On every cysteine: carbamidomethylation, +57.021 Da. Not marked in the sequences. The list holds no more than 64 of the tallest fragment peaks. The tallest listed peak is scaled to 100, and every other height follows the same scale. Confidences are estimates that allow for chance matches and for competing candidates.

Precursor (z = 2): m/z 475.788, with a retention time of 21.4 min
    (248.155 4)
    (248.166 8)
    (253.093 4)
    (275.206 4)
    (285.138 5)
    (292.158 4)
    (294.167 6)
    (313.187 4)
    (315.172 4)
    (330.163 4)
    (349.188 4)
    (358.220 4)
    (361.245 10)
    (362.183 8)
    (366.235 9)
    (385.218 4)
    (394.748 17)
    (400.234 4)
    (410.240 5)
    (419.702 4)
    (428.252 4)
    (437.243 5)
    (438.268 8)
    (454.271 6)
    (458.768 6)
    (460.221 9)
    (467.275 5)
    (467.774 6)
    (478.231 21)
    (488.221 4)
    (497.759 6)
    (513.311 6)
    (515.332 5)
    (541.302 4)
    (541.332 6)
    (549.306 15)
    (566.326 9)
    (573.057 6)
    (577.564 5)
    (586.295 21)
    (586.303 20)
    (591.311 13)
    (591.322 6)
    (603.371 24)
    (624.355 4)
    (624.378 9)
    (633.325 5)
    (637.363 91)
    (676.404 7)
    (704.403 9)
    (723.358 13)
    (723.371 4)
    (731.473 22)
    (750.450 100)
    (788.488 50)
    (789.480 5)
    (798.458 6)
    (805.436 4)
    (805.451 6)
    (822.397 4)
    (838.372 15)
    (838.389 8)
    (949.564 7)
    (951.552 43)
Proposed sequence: SLIAQYKK
How sure: 99%
Mods: none
Calculated monoisotopic mass: 949.5597 Da
Share of listed intensity explained: 29%
Protein match: L-glutamate gamma-semialdehyde dehydrogenase (pruA, A0A3M7TFQ5)
Order taken from the database: S1-L2
Fragment assignments: {"y2": 275.206, "int. IAQ": 313.187, "y3": 438.268, "parent-NH3 2+": 467.275, "y4": 566.326, "y5": 637.363, "y6": 750.450}
Probably co-isolated: YGKELLTK [z=2] - y3 361.245, b4 478.231, b5 591.311, y5 603.371, y7 788.488, b7 805.436

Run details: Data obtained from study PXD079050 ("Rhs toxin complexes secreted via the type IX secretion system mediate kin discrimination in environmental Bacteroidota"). The sample was prepared from Chryseobacterium nematophagum. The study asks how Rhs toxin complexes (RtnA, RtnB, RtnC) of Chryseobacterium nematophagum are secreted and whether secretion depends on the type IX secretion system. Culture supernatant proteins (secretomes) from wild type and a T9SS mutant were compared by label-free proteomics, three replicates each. The sample: material: culture supernatant (secreted proteins); genotype: wild type; time: overnight culture; extract: TCA precipitation. Enzymatic digestion was performed using trypsin. The data come from timsTOF HT.